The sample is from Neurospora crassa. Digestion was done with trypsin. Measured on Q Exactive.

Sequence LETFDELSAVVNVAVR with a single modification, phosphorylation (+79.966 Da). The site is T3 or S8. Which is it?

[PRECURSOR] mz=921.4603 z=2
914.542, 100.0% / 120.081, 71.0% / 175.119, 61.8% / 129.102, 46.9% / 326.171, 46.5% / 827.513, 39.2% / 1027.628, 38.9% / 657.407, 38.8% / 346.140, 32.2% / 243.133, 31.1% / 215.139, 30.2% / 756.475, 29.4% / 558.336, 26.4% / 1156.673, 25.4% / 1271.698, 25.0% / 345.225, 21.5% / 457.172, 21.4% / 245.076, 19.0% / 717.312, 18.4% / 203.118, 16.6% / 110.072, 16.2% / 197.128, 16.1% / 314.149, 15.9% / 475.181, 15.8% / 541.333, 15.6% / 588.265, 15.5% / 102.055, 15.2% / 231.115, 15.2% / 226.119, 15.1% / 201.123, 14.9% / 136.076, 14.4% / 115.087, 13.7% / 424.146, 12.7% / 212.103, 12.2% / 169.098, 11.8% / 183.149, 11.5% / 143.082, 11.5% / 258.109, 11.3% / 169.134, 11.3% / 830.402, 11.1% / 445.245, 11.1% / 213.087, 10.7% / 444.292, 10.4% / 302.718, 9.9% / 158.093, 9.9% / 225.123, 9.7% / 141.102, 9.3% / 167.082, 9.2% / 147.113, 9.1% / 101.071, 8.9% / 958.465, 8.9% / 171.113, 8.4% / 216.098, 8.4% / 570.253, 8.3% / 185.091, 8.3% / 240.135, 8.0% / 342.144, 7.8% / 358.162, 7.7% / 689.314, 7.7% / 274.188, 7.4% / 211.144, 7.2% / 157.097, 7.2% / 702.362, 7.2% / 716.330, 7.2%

The position is T3, as in LET[+79.9663]FDELSAVVNVAVR. ion(s): y9 at 914.542, y10 at 1027.628 and y11 at 1156.673 | fits: T3 | does not fit: S8.

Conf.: very high
Ion assignments:
| m/z | ion |
|---|---|
| 102.055 | E immonium |
| 120.081 | F immonium |
| 158.093 | y1-NH3 |
| 171.113 | internal-AV |
| 175.119 | y1 |
| 201.123 | internal-LS |
| 215.139 | a2 |
| 225.123 | b2-H2O |
| 243.133 | b2 |
| 245.076 | internal-DE |
| 274.188 | y2 |
| 326.171 | b3-H3PO4 |
| 345.225 | y3 |
| 358.162 | internal-DEL |
| 424.146 | b3 |
| 444.292 | y4 |
| 558.336 | y5 |
| 588.265 | b5-H3PO4 |
| 657.407 | y6 |
| 717.312 | b6-H3PO4 |
| 756.475 | y7 |
| 827.513 | y8 |
| 830.402 | b7-H3PO4 |
| 914.542 | y9 |
| 1027.628 | y10 |
| 1156.673 | y11 |
| 1271.698 | y12 |